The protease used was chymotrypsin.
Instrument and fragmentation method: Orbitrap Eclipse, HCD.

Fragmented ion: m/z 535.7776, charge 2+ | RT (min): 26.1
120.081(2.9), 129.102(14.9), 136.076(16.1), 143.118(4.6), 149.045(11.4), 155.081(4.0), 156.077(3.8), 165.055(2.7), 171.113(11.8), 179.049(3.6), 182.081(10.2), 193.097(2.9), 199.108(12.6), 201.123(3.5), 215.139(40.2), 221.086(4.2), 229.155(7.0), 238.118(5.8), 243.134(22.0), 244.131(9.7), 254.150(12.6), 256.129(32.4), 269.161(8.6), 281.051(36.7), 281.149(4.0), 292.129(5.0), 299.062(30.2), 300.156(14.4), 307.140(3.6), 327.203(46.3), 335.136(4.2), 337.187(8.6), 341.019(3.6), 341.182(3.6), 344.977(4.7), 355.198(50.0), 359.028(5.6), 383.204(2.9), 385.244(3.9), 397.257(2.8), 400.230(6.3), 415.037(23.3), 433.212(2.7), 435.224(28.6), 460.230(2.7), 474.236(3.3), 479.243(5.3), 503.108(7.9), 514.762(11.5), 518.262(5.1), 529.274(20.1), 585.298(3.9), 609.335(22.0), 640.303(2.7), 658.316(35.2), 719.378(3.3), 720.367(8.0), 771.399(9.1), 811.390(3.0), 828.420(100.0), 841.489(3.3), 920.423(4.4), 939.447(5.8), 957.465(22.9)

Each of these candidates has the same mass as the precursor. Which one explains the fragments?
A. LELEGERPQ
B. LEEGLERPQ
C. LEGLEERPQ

Answer: C
Totals of matched b and y ions: 7 for A, 7 for B and 9 for C.

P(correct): 0.99
Annotated peaks:
a2 215.139
b2 243.134
y2 244.131
b3 300.156
y3-NH3 383.204
y3 400.230
y4 529.274
y5-H2O 640.303
y5 658.316
y6 771.399
y7-NH3 811.390
y7 828.420
y8-H2O 939.447
y8 957.465